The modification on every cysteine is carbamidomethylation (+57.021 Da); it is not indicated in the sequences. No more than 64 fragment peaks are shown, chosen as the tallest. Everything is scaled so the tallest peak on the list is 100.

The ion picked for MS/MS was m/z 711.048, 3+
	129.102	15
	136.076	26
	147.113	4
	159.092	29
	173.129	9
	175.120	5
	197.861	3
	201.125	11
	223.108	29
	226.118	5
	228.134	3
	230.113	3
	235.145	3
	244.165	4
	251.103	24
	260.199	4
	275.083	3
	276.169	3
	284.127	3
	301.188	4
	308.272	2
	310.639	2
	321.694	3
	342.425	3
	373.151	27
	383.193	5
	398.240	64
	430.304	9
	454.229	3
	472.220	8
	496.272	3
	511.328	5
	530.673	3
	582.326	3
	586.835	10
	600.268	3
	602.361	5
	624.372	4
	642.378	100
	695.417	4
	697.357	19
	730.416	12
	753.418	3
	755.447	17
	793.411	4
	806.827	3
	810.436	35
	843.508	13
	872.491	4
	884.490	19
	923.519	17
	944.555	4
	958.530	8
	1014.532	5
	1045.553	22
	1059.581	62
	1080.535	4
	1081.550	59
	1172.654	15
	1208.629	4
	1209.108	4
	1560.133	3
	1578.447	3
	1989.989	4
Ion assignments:
147.11 → y1
260.20 → y2
430.30 → y4
642.38 → y6
321.69 → y6++
958.53 → y9
1045.55 → y10
1208.63 → y11
697.36 → b6
810.44 → b7
923.52 → b8
129.10 → y1-H2O
753.42 → y7-NH3
793.41 → b7-NH3
201.13 → a2
284.13 → PN(+0.98)A internal
383.19 → PN(+0.98)AV internal
454.23 → PENL internal
136.08 → imm(Y)
Match: DIKPENLLYSSTQPN(+0.98)AVLK
Estimated confidence: almost certain
Matched intensity: 37%
Residues whose order the peaks leave open: D1-N6, S11-Q13, P14-N15, A16-V17

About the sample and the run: The study covers Spodoptera frugiperda and Trichoplusia ni. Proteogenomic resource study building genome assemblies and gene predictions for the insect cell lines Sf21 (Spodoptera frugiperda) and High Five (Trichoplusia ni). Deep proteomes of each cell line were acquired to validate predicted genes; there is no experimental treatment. The sample: strain: High Five; material: cells; extract: tryptic peptides, high pH reversed-phase prefractionated; method: MaxQuant Andromeda peak list, HCD FTMS. Protease: trypsin. The peak lists were processed by MaxQuant, which moves fragments of known charge to their 1+ m/z.